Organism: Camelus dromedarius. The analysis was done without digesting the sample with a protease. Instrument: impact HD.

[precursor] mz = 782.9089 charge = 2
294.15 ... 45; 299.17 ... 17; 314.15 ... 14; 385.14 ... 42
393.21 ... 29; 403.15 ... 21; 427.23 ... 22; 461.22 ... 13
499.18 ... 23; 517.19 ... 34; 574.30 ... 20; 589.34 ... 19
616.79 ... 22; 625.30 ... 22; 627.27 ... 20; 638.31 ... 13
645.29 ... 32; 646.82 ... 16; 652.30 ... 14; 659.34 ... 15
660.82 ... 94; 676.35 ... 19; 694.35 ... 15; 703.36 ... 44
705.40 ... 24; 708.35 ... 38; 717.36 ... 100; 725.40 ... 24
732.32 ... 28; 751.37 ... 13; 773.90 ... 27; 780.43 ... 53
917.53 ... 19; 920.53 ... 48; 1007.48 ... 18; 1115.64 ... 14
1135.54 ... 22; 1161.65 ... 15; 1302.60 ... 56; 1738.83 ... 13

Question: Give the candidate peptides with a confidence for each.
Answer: DGTENKSKFGANAIL
Match confidence: 0.99

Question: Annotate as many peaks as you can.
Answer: 717.36 = b14++, 660.82 = b13++, 920.53 = y9, 385.14 = b4-H2O, 708.35 = b14-H2O++, 517.19 = b5, 645.29 = b6, 732.32 = b7, 773.90 = p-H2O++, 705.40 = y7, 725.40 = y14++, 499.18 = b5-H2O, 625.30 = b12++, 1135.54 = b11, 616.79 = b12-NH3++, 403.15 = b4, 1007.48 = b9, 299.17 = internal NAI, 314.15 = internal GANA, 652.30 = b13-NH3++

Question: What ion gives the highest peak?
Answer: Peak m/z 717.36 -> b14++: the first 14 residues (DGTENKSKFGANAI), charge 2+.